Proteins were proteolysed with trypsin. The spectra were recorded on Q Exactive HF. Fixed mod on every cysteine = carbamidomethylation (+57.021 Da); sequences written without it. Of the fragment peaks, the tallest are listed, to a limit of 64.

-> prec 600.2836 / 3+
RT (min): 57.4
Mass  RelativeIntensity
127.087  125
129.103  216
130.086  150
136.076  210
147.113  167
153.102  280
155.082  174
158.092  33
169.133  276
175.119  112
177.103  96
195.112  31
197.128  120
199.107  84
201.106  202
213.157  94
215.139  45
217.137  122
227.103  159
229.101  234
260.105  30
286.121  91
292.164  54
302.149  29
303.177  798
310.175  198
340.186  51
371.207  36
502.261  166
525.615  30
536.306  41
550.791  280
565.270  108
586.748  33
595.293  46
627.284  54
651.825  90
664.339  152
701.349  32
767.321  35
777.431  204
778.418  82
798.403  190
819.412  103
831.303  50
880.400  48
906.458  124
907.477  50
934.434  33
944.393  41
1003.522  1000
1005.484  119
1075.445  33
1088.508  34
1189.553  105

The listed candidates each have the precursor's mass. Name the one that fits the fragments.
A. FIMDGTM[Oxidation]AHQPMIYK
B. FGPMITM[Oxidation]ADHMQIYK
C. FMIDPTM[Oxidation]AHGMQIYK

B fits best. For the b and y ions, the match counts are 2 for A, 7 for B and 2 for C.

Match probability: 0.95
Fragment matches: 129.103 is y1-H2O; 136.076 is Y immonium; 310.175 is y2; 147.113 is y1; 130.086 is y1-NH3; 1005.484 is y8; 819.412 is y6; 177.103 is a2; 292.164 is y2-H2O; 627.284 is y10++; 1088.508 is y9-CH4SO; 934.434 is y7; 302.149 is b3